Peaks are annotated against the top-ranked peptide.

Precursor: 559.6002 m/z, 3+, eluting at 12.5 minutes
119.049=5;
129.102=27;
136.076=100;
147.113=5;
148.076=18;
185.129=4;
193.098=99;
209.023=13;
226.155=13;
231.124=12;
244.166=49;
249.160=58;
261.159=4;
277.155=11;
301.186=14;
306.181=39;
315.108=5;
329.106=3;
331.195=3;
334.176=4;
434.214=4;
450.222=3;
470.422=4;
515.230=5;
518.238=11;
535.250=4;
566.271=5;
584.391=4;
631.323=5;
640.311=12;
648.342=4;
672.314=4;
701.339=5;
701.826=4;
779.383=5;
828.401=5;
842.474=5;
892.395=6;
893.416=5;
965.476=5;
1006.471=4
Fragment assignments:
| m/z | ion |
|---|---|
| 147.113 | y1 |
| 244.166 | y2 |
| 518.238 | y5 |
| 631.323 | y6 |
| 892.395 | y8 |
| 515.230 | y9++ |
| 672.314 | y12++ |
| 334.176 | b2 |
| 450.222 | b7++ |
| 129.102 | y1-H2O |
| 226.155 | y2-H2O |
| 828.401 | y8-CH4SO |
| 640.311 | y12-CH4SO++ |
| 193.098 | a1 |
| 306.181 | a2 |
| 185.129 | IA internal |
| 136.076 | Imm-Y |
Matches: {"[Carbamidomethyl]-YIADKHNM[Oxidation]LGGC[Carbamidomethyl]PK": "70%", "another sequence or form": "30%"}

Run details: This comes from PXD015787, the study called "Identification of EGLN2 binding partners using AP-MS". This sample is of Homo sapiens origin. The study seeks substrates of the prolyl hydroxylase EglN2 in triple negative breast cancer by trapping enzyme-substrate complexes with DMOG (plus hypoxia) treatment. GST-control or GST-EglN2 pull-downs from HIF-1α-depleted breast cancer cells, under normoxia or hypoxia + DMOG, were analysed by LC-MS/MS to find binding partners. Sample details: material: cell lysate GST pull-down; extract: GST affinity purification, tryptic peptides. For digestion, trypsin was used. Spectra from Q Exactive, fragmentation method HCD.